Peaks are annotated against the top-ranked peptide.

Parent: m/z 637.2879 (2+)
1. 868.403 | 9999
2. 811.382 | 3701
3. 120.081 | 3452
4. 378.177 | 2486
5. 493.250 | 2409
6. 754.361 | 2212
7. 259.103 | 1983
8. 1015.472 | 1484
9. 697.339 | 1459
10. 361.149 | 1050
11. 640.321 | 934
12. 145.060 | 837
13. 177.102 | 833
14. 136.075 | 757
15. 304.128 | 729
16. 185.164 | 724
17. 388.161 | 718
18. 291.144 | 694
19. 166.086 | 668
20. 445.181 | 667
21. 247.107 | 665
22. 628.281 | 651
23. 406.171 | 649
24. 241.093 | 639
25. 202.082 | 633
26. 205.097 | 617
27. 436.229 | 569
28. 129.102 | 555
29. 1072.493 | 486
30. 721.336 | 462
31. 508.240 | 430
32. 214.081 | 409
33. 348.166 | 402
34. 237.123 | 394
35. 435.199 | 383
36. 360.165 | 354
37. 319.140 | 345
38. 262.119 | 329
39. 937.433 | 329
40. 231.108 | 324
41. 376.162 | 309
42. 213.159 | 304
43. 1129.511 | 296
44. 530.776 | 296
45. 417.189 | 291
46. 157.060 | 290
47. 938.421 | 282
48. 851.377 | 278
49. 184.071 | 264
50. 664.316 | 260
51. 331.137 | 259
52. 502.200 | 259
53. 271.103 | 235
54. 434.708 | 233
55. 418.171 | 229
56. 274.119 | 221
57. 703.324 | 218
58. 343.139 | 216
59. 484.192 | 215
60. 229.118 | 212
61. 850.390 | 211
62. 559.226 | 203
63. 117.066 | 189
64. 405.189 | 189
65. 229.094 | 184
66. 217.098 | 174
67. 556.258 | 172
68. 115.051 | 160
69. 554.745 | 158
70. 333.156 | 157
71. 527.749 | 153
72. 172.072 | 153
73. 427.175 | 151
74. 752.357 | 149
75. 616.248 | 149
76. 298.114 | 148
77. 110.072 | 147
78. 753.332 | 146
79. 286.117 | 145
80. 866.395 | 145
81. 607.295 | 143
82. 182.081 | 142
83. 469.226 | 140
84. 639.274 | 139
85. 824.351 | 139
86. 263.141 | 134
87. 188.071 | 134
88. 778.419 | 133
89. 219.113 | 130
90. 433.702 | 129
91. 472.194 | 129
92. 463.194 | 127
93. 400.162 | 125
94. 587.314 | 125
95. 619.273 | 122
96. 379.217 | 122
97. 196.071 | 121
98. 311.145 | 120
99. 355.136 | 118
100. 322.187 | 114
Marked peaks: 115.051 is GG internal; 117.066 is a2; 120.081 is immonium F; 145.060 is b2; 166.086 is y1; 172.072 is GGG internal; 177.102 is GF-CO internal; 184.071 is b3-H2O; 202.082 is b3; 205.097 is GF internal; 229.094 is GGGG internal; 231.108 is a4; 241.093 is b4-H2O; 259.103 is b4; 262.119 is GGF internal; 319.140 is GGGF internal; 322.187 is y2; 378.177 is a5; 388.161 is b5-H2O; 406.171 is b5; 434.708 is y10 2+; 435.199 is a6; 436.229 is y4; 445.181 is b6-H2O; 463.194 is b6; 493.250 is y5; 502.200 is b7-H2O; 508.240 is y11 2+; 554.745 is b14 2+; 559.226 is b8-H2O; 616.248 is b9-H2O; 628.281 is prec-H2O 2+; 640.321 is y6; 697.339 is y7; 754.361 is y8; 811.382 is y9; 851.377 is y10-NH3; 868.403 is y10; 1015.472 is y11; 1072.493 is y12; 1129.511 is y13
Sequence: SGGGFGGGGFGGGRF
Estimated confidence: 99%
Also possible: none
Chemical formula: C56H76N18O17; Monoisotopic mass: 1272.5636 Da; Matched intensity: 73%; Bonds covered: 12 of 14; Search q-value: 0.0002; From protein: Keratin, type II cytoskeletal 2 epidermal (KRT2, P35908); Organism: Homo sapiens; Measured neutral mass: 1272.561 Da; Order taken from the database: S1-G2

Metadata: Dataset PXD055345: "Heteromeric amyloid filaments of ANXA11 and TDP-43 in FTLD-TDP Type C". Origin (species): Homo sapiens. Sample details: material: prefrontal cortex, sarkosyl-insoluble filament extract; clinical group: FTLD-TDP type C; extract: sarkosyl-insoluble, chymotrypsin digest; fraction: 1. Proteins were subjected to digestion with chymotrypsin. The measurements used Q Exactive Plus as the mass spectrometer and HCD for fragmentation.